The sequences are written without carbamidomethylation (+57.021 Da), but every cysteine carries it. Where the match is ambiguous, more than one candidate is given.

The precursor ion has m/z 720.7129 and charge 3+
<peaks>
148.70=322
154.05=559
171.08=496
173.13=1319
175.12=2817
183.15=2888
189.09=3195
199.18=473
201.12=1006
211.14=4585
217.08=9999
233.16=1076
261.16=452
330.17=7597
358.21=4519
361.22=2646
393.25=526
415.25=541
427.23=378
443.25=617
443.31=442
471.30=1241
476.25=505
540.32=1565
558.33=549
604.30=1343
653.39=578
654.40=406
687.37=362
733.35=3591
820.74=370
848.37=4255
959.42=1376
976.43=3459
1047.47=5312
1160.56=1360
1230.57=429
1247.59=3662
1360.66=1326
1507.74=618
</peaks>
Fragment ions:
217.08 b2
330.17 b3
1047.47 y9
211.14 internal IP
358.21 internal PLF
848.37 y7
1247.59 y11
733.35 y6
976.43 y8
189.09 a2
183.15 internal IP-CO
175.12 y1
361.22 y3
959.42 y8-NH3
1160.56 y10
604.30 y5
1360.66 y12
173.13 internal IS-CO
471.30 internal IPLF
233.16 internal LF-CO
201.12 internal IS
1507.74 y13
443.25 b4
653.39 b6
558.33 internal PLFIS
415.25 a4
476.25 y4
261.16 internal LF
1230.57 y11-NH3
Suggested sequence: SELIPLFISLAQDEQDSVR
Confidence: 0.99
Not ruled out: none
Modified residues: none; Chemical formula: C95H154N24O33; Mass error: +2.7 ppm; Share of listed intensity explained: 93%; Cleavages seen: 15 of 18; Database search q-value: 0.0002; Protein match: Phosphatase PP2A regulatory subunit A/Splicing factor 3B subunit 1-like HEAT repeat domain-containing protein (DPMN_058194, A0A9D4C1Q3); Residues: 245-263; Taxon: Dreissena polymorpha; Precursor neutral mass: 2159.117 Da; Residues the ladder does not order: S1-E2, P5-L6, S17-V18

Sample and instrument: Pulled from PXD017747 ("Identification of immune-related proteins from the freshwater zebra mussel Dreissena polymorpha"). The sample analysed here came from Dreissena polymorpha. Digestion of the proteins employed trypsin. Instrument: Q Exactive HF.